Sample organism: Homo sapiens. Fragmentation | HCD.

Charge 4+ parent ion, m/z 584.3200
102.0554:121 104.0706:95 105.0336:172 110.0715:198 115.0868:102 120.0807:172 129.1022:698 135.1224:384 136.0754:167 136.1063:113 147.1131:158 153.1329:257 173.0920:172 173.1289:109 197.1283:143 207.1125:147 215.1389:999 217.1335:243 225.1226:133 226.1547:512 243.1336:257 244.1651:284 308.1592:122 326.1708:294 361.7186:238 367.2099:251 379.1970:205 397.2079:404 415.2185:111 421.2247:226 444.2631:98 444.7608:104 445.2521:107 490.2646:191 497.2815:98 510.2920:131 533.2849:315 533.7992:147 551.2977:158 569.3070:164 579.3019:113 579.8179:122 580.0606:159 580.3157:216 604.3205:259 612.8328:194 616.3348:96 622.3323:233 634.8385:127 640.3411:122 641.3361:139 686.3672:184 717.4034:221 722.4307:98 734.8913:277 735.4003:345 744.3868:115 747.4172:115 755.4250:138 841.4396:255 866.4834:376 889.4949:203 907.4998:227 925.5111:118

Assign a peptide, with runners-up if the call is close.
SGPVRSGPKPFSAPKPQTSPSPK
Reliability: firm

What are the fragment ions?
y1-H2O+	129.10
y2-H2O+	226.15
b9+	866.48
y2+	244.17
y14++	734.89
y12-NH3++	604.32
y8+	841.44
y8++	421.22
parent-NH3++++ isotope	580.32
y12++	612.83
y14+++	490.26
y13++	686.37
imm F	120.08
parent-NH3++++	580.06
y1+	147.11
y10++	533.80
b7+	641.34
b13++	634.84
parent-H2O++++	579.82
y7+	744.39
b15++	747.42
b5+	497.28
y6+	616.33

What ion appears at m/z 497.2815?
It is b5+ at m/z 497.2815: the first 5 residues (SGPVR), charge 1+.

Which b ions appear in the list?
b5, b7, b9, b13 and b15.

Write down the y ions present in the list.
y1, y2, y6, y7, y8, y10, y12, y13 and y14.